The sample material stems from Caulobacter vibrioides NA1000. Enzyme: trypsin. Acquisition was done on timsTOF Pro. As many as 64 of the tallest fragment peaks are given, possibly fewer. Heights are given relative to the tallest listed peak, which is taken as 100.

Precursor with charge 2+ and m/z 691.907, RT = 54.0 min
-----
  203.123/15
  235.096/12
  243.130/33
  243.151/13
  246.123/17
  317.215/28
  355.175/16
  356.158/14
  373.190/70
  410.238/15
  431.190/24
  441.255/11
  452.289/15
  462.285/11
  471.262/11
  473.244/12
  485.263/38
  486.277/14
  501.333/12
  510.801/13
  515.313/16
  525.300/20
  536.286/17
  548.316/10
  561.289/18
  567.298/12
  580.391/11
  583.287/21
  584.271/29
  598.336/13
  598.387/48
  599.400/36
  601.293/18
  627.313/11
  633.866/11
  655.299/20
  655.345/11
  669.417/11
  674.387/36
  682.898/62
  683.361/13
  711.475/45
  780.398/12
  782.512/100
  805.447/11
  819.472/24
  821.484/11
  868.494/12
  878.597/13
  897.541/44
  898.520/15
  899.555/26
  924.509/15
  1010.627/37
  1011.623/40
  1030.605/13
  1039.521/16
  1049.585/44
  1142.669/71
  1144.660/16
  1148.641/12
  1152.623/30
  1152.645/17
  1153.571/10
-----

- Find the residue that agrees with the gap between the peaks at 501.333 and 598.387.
  The separation is 97.054, consistent with proline (P) at residue mass 97.053.

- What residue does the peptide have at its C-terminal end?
  Lysine (K).

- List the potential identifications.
  QLMLDALPALGLK [0.99]

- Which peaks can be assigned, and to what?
  317.215 (y3+); 355.175 (b3-H2O+); 356.158 (b3-NH3+); 373.190 (b3+); 452.289 (internal PALGL); 473.244 (internal LMLD); 486.277 (b4+); 501.333 (y5+); 583.287 (b5-H2O+); 584.271 (b5-NH3+); 598.387 (y6+); 601.293 (b5+); 655.299 (b6-NH3+); 682.898 (precursor-H2O++); 711.475 (y7+); 782.512 (y8+); 897.541 (y9+); 1010.627 (y10+); 1011.623 (y10+ isotope); 1049.585 (b10-NH3+)

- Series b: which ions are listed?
  b3, b4 and b5.

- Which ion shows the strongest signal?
  The identity of the m/z 782.512 peak is y8+: the last 8 residues (ALPALGLK), charge 1+.